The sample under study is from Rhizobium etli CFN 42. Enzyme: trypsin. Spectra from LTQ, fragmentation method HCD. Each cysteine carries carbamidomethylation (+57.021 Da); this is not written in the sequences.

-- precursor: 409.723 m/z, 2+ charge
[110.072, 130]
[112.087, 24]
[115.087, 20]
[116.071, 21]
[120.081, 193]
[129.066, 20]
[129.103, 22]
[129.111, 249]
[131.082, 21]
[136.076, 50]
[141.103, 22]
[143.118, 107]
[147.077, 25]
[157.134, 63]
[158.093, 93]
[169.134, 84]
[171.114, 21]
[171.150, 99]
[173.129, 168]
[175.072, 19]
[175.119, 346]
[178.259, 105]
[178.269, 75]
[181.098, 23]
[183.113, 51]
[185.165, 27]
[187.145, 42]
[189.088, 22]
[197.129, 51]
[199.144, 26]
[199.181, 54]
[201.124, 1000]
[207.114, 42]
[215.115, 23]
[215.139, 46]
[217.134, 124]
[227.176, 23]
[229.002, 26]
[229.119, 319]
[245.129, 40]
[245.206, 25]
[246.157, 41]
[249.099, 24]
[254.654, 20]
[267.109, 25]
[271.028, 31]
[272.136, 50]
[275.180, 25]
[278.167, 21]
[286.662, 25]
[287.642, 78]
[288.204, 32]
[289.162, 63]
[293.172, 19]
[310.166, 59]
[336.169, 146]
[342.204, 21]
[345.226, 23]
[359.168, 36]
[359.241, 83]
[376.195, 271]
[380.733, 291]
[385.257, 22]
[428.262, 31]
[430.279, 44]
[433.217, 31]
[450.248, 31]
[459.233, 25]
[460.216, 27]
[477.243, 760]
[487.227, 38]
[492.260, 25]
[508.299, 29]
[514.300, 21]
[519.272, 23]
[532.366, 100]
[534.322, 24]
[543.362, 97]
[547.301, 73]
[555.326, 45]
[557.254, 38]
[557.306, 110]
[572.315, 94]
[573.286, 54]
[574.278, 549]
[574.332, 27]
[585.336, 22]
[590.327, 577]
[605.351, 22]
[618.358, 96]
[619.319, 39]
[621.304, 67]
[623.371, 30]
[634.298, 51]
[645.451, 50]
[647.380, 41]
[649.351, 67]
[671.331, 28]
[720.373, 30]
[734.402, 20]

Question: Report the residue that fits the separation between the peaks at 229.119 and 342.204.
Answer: The peaks are 113.085 apart, matching leucine or isoleucine (L/I) with residue mass 113.084.

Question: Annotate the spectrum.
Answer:
175.119: y1
289.162: y3
376.195: y4
477.243: y5
590.327: y6
229.119: b2
342.204: b3
158.093: y1-NH3
215.115: y2-NH3
272.136: y3-NH3
359.168: y4-NH3
459.233: y5-H2O
460.216: y5-NH3
572.315: y6-H2O
286.662: y6-H2O++
201.124: a2
187.145: int LT-CO
189.088: int TS
197.129: int LT-H2O
199.181: int LL-CO
215.139: int LT
227.176: int LL
112.087: immonium R-NH3

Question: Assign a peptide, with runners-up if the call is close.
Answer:
- DLLTSGGR [99%]